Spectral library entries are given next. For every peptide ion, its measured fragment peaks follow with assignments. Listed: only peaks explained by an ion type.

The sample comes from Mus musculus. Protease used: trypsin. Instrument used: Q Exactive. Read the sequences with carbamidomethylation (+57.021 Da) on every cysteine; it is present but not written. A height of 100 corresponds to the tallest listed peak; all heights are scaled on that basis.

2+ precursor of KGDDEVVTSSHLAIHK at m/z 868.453
{266.162, 39} "y2-H2O"
{284.173, 100} "y2"
{416.178, 23} "b4"
{468.296, 27} "y4"
{634.811, 34} "b12++"
{644.291, 29} "b6"
{670.331, 28} "b13++"
{795.404, 73} "b15++"
{804.408, 32} "y15++"
{892.505, 33} "y8"
{993.555, 80} "y9"
{1092.621, 28} "y10"
{1339.646, 49} "b13"
{1452.740, 91} "b14"
Posterior probability: 99%

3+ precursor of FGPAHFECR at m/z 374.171
{155.082, 11} "internal GP"
{169.098, 5} "internal PA"
{175.120, 24} "y1"
{177.103, 7} "a2"
{181.109, 4} "internal AH-CO"
{209.104, 17} "internal AH"
{285.135, 5} "internal HF"
{318.125, 7} "y2-NH3"
{335.150, 47} "y2"
{410.183, 7} "y6++"
{458.709, 11} "y7++"
{464.193, 31} "y3"
{487.220, 10} "y8++"
{611.262, 100} "y4"
{748.322, 64} "y5"
{819.358, 46} "y6"
Posterior probability: 99%

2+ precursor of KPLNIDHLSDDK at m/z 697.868
{130.087, 20} "y1-NH3"
{147.113, 29} "y1"
{183.150, 22} "internal PL-CO"
{209.129, 20} "b2-NH3"
{211.145, 21} "internal PL"
{262.141, 91} "y2"
{321.230, 57} "b3-H2O"
{325.188, 32} "internal PLN"
{339.239, 21} "b3"
{377.168, 20} "y3"
{436.256, 17} "b4-NH3"
{453.210, 17} "internal DHLS"
{464.199, 61} "y4"
{553.301, 21} "internal PLNID"
{577.283, 34} "y5"
{633.820, 58} "y11++"
{663.385, 26} "b6-H2O"
{688.865, 87} "precursor-H2O++"
{714.344, 70} "y6"
{818.451, 20} "b7"
{829.368, 70} "y7"
{1056.496, 100} "y9"
{1169.585, 74} "y10"
{1266.638, 90} "y11"
Posterior probability: 99%

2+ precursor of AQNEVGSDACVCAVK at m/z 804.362
{130.087, 2} "y1-NH3"
{147.113, 3} "y1"
{183.077, 18} "b2-NH3"
{200.103, 25} "b2"
{216.098, 6} "internal NE-CO"
{226.083, 15} "internal NE-H2O"
{244.094, 26} "internal NE"
{246.182, 4} "y2"
{314.147, 13} "b3"
{317.219, 5} "y3"
{331.143, 4} "internal ACV"
{343.162, 13} "internal NEV"
{415.194, 4} "a4"
{426.163, 6} "b4-NH3"
{443.190, 17} "b4"
{477.249, 20} "y4"
{576.321, 6} "y5"
{736.349, 12} "y6"
{807.388, 15} "y7"
{922.417, 11} "y8"
{1009.445, 13} "y9"
{1066.469, 100} "y10"
{1165.534, 23} "y11"
{1294.579, 5} "y12"
{1408.620, 16} "y13"
Posterior probability: 99%